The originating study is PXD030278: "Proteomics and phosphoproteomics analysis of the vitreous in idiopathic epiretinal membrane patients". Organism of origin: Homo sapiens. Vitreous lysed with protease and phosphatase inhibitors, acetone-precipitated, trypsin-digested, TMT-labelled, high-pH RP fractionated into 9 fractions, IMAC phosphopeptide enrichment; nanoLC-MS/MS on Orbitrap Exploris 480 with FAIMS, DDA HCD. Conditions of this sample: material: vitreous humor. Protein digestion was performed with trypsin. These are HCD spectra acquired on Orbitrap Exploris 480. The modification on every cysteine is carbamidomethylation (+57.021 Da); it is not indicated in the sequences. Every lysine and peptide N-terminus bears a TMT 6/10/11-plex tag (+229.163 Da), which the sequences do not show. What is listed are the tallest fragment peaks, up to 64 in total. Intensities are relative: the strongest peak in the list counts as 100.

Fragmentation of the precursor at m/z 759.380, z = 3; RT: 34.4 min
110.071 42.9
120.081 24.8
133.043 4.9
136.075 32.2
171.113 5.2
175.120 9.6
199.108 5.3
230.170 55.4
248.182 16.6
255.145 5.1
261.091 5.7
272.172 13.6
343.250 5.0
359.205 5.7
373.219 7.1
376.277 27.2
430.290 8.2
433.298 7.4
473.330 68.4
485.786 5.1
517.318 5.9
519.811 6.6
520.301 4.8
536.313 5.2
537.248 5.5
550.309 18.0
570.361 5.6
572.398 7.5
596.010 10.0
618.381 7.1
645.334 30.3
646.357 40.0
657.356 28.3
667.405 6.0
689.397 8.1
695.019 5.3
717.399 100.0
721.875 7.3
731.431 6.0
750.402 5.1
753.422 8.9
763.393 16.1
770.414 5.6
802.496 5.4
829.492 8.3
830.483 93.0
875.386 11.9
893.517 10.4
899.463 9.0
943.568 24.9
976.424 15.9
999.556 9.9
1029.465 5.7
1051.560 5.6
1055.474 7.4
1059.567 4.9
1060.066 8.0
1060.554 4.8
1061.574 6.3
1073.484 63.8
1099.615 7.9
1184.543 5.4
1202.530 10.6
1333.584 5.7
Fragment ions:
mz,ion
175.120,y_1
272.172,y_2
373.219,y_3
645.334,y_6
875.386,y_8
976.424,y_9
1073.484,y_10
537.248,y_10(2+)
1202.530,y_11
1333.584,y_12
430.290,b_2
517.318,b_3
646.357,b_4
717.399,b_5
830.483,b_6
943.568,b_7
255.145,y_2-NH3
1055.474,y_10-H2O
171.113,int PT-CO
199.108,int PT
261.091,int ME
230.170,whole tag
Plausible peptides:
  TVSEALLMEPTDDGNTTPR 99%
Modifications: only the fixed ones | Molecular formula: C92[13C]4H159N24[15N]O36S | Explained intensity: 52% | Bond coverage: 14 of 18 | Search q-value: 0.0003 | Precursor neutral mass: 2275.118 Da